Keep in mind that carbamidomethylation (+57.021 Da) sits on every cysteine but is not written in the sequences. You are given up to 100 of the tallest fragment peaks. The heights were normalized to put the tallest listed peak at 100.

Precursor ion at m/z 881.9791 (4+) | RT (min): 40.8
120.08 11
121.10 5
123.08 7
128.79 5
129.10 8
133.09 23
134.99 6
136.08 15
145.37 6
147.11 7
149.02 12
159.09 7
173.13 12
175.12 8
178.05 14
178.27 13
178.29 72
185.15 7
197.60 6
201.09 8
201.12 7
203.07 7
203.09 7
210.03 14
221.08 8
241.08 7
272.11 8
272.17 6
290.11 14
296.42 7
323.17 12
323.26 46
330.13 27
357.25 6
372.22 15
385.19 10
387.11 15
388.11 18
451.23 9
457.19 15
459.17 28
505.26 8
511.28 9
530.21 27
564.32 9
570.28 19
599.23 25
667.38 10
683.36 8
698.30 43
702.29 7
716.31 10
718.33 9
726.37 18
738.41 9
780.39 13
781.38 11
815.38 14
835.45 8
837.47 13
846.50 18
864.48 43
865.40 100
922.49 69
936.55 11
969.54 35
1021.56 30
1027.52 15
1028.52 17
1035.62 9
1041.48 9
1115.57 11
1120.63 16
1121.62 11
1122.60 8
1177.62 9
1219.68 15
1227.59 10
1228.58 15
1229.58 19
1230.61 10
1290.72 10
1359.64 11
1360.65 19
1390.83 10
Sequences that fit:
* (ac)-SEAEASVVATAAPAATVPATAAGVVAVVVPVPAGEPQK (90%)
Modifications: acetylation on the N-terminus
Matched intensity: 27%
Bond coverage: 12 of 37
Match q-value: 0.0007
Protein match: Y-box-binding protein 2 (Ybx2, Q9Z2C8)
Organism: Mus musculus
Precursor neutral mass: 3523.887 Da
Order not shown by the fragments: S1-A3, S6-V7, A9-V25, A26-V27, P30-V31, P32-E35, P36-Q37
Annotated peaks: y1 +K 147.11; y3 +PQ 372.22; y7 726.37; y9 +PV 922.49; y10 +V 1021.56; y10^2 511.28; y11 +V 1120.63; y13 +AV 1290.72; b3 +(ac)-SEA 330.13; b4 +E 459.17; b5 +A 530.21; b7 +SV 716.31; b8 +V 815.38; y1-H2O 129.10; b2-H2O 241.08; b6-H2O 599.23; b7-H2O 698.30

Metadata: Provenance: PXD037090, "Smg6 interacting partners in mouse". Organism of origin: Mus musculus. Experimental condition: material: chromatoid body from testis; genotype: Smg6 germ-cell conditional knockout (Ngn3-Cre); extract: DDX4 immunoprecipitation (chromatoid body isolation). Digested with trypsin. MS instrument: LTQ Orbitrap Elite | fragmentation: HCD.